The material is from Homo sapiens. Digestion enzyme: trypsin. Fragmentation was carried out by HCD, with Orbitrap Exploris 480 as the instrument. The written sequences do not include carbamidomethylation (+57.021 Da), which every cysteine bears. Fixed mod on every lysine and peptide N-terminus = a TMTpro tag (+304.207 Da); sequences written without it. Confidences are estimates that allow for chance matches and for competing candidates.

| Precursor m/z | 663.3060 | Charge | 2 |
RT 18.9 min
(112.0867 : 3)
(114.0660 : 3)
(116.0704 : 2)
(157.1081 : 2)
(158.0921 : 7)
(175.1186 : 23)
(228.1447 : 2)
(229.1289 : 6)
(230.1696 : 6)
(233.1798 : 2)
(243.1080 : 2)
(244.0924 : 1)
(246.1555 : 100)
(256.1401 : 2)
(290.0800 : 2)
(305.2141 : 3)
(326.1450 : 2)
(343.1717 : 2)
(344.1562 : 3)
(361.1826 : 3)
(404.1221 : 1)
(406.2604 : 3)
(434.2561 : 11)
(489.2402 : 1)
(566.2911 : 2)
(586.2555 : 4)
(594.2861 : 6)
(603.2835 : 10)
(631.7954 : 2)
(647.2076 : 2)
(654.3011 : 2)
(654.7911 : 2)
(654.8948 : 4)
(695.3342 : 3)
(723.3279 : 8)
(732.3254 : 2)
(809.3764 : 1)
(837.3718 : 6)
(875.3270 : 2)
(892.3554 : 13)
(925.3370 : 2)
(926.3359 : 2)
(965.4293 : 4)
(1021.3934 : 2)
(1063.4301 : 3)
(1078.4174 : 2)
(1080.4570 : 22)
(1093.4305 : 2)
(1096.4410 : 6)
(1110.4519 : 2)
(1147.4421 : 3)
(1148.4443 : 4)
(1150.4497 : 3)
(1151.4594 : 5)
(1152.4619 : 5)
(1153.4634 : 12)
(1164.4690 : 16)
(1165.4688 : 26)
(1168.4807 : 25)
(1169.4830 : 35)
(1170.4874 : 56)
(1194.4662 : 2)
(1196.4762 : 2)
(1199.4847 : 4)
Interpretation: ECENQDAR
Certainty: near certain
Modifications: only the fixed ones
Calculated monoisotopic mass: 1324.6002 Da
Mass error: -2.1 ppm
Bond coverage: 7 of 7
Protein: Versican core protein (VCAN, P13611)
Protein positions: 269-276
Organism: Homo sapiens
Residues the ladder does not order: none
Peak identities: 112.0867 is imm R-NH3 | 157.1081 is y1-H2O | 158.0921 is y1-NH3 | 175.1186 is y1 | 228.1447 is y2-H2O | 229.1289 is y2-NH3 | 243.1080 is int(NQ) | 244.0924 is int(EN) | 246.1555 is y2 | 290.0800 is int(CE) | 305.2141 is whole tag | 343.1717 is y3-H2O | 344.1562 is y3-NH3 | 361.1826 is y3 | 404.1221 is int(CEN) | 406.2604 is a1 | 434.2561 is b1 | 489.2402 is y4 | 566.2911 is a2 | 586.2555 is y5-NH3 | 594.2861 is b2 | 603.2835 is y5 | 654.3011 is parent-H2O++ | 654.7911 is parent-NH3++ | 695.3342 is a3 | 723.3279 is b3 | 732.3254 is y6 | 809.3764 is a4 | 837.3718 is b4 | 875.3270 is y7-NH3 | 892.3554 is y7 | 965.4293 is b5 | 1063.4301 is b6-NH3 | 1080.4570 is b6